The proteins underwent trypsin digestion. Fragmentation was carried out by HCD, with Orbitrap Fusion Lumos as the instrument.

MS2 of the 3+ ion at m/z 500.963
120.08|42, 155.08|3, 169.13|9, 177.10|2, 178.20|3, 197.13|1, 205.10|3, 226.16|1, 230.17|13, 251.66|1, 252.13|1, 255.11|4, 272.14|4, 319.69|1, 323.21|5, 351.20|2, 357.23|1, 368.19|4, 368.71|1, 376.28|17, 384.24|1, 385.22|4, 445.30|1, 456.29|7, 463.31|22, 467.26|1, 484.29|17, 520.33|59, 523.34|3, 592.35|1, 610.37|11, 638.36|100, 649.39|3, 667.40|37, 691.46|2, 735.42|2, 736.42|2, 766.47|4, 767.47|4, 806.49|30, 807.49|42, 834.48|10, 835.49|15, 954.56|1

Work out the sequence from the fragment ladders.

Precursor m/z 500.963 at 3+ works out to 1499.867 Da neutral mass.

y series (read from the C-terminus; start 19.018, water plus a proton):
y1 376.28: +357.26 = K(+229.16)
y2 463.31: +87.03 = S
y3 520.33: +57.02 = G
y4 667.40: +147.07 = F
y5 766.47: +99.07 = V
What is left from the last y ion to MH+: 734.40 = residues not identified by this step

b series (read from the N-terminus; start 1.007, a proton):
b2 272.14: +271.13 = a mass that would fit D + R
b3 385.22: +113.08 = L/I
b4 484.29: +99.07 = V
b6 638.36: +154.07 = a mass that would fit G + P
b7 735.42: +97.06 = P
b8 834.48: +99.06 = V

From these steps alone: [271.13]LV[154.07]PVFGSK[TMT6plex]. Mass does not tell L from I, so L stands for either.

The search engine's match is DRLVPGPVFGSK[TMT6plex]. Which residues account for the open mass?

The gap of 271.13 is DR, calculated 271.128.
The gap of 154.07 is PG, calculated 154.074.
Its calculated mass is 1499.866 Da, and the precursor gives 1499.867.

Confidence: secure
What each peak is: 120.08 immonium F, 155.08 internal-PG, 169.13 internal-VP-CO, 177.10 internal-FG-CO, 197.13 internal-VP, 205.10 internal-FG, 230.17 cleaved tag, 251.66 y3-H2O(2+), 252.13 internal-PGP, 255.11 b2-NH3, 272.14 b2, 319.69 b6(2+), 351.20 internal-VPGP, 357.23 a3, 368.19 b3-NH3, 376.28 y1, 385.22 b3, 445.30 y2-H2O, 456.29 a4, 463.31 y2, 467.26 b4-NH3, 484.29 b4, 520.33 y3, 610.37 a6, 638.36 b6, 649.39 y4-H2O, 667.40 y4, 735.42 b7, 766.47 y5, 806.49 a8, 834.48 b8